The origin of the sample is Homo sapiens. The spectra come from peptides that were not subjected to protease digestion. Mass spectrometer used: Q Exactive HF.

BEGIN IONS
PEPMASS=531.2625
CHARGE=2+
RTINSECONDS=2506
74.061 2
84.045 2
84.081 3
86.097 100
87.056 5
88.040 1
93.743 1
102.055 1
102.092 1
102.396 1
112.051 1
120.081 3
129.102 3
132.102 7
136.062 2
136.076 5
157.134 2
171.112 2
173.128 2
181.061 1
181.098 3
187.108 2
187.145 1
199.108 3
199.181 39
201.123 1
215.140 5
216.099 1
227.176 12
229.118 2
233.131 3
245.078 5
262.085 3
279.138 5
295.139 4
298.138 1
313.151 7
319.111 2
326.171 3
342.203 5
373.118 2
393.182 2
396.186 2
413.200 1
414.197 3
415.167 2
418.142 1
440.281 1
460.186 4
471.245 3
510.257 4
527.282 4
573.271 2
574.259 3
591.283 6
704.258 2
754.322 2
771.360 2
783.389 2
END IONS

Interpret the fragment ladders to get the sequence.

Neutral precursor mass: 1060.510 Da, from m/z 531.2625 at charge 2+.

Here is the y series, read from the C-terminus and starting from water plus a proton (19.018):
y1 132.102: +113.084 = L/I
y2 279.138: +147.036 = M(+15.99)
y3 393.182: +114.044 = N
y5 591.283: +198.101 = possibly P + T (order not shown)
MH+ - last y ion: 470.23 = a gap of unknown composition

b series, N-terminal residue first, counted from a proton (1.007):
b2 227.176: +226.169 = perhaps L/I + L/I
b3 342.203: +115.027 = D
b4 471.245: +129.042 = E
b? 783.389: +312.144 = a gap of unknown composition
The gap from the last b ion to the whole peptide (MH+, less water) is 260.12, which corresponds to possibly L/I + M(+15.99), or P + Y (order not shown)

Together the steps give <gap 226.169>DE<gap 198.101>NM(+15.99)L, with each open stretch written as its mass. Each L may be isoleucine.

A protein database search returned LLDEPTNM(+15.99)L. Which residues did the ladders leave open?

LL weighs 226.168, for the gap of 226.169.
PT weighs 198.100, for the gap of 198.101.
Calculated mass 1060.511 Da; observed 1060.510 Da.

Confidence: 0.99
Peak assignments:
132.102	y1 +L
279.138	y2 +M(+15.99)
393.182	y3 +N
591.283	y5 +PT
227.176	b2 +LL
342.203	b3 +D
471.245	b4 +E
783.389	b7 +PTN
215.140	y2-CH4SO
527.282	y5-CH4SO
573.271	y5-H2O
574.259	y5-NH3
199.181	a2
171.112	int. PT-CO
181.098	int. PT-H2O
199.108	int. PT
201.123	int. LD-CO
216.099	int. TN
229.118	int. LD
245.078	int. DE
262.085	int. NM(+15.99)
295.139	int. PTN-H2O
313.151	int. PTN
460.186	int. PTNM(+15.99)
74.061	imm. T
84.045	imm. E-H2O
86.097	imm. L/I
87.056	imm. N
88.040	imm. D
102.055	imm. E